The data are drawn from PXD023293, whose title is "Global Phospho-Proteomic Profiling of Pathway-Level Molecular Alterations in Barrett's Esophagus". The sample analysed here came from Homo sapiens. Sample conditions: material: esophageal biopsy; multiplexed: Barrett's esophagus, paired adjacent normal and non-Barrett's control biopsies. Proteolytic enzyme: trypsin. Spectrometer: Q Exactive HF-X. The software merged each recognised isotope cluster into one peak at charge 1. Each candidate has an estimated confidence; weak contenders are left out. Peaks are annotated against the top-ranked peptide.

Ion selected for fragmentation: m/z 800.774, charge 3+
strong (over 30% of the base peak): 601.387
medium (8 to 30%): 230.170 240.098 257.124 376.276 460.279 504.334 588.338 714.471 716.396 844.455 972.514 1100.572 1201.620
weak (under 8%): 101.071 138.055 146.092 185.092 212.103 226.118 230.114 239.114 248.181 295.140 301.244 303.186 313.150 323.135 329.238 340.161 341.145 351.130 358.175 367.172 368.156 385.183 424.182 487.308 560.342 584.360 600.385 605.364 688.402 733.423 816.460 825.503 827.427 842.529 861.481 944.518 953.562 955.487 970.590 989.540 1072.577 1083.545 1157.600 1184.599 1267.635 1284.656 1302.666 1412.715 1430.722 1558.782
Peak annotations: {"376.276": "y1 +K(+229.16)", "504.334": "y2 +Q", "601.387": "y3 +P", "714.471": "y4 +L", "842.529": "y5 +Q", "970.590": "y6 +Q", "329.238": "b1 +(+229.16)-V", "460.279": "b2 +M", "588.338": "b3 +Q", "716.396": "b4 +Q", "844.455": "b5 +Q", "972.514": "b6 +Q", "1100.572": "b7 +Q", "1201.620": "b8 +T", "1302.666": "b9 +T", "1430.722": "b10 +Q", "1558.782": "b11 +Q", "487.308": "y2-NH3", "584.360": "y3-NH3", "825.503": "y5-NH3", "953.562": "y6-NH3", "827.427": "b5-NH3", "955.487": "b6-NH3", "1083.545": "b7-NH3", "1184.599": "b8-NH3", "1284.656": "b9-H2O", "1412.715": "b10-H2O", "301.244": "a1", "560.342": "a3", "688.402": "a4", "816.460": "a5", "944.518": "a6", "1072.577": "a7", "212.103": "internal QT-H2O", "226.118": "internal PQ", "230.114": "internal QT", "257.124": "internal QQ", "340.161": "internal QQT-H2O", "358.175": "internal QQT", "385.183": "internal QQQ", "101.071": "immonium Q", "230.170": "intact tag"}
Suggested sequence: (+229.16)-VMQQQQQTTQQQLPQK(+229.16) - 99%
Modified residues: a TMT 6/10/11-plex tag on the N-terminus and a TMT 6/10/11-plex tag on K16; Molecular formula: C96[13C]8H176N28[15N]2O32S; Calculated monoisotopic mass: 2399.2997 Da; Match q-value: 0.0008; Protein match: Splicing factor 3A subunit 1 (SF3A1, Q15459); Neutral mass: 2399.300 Da; Order not fixed by the main ion series: none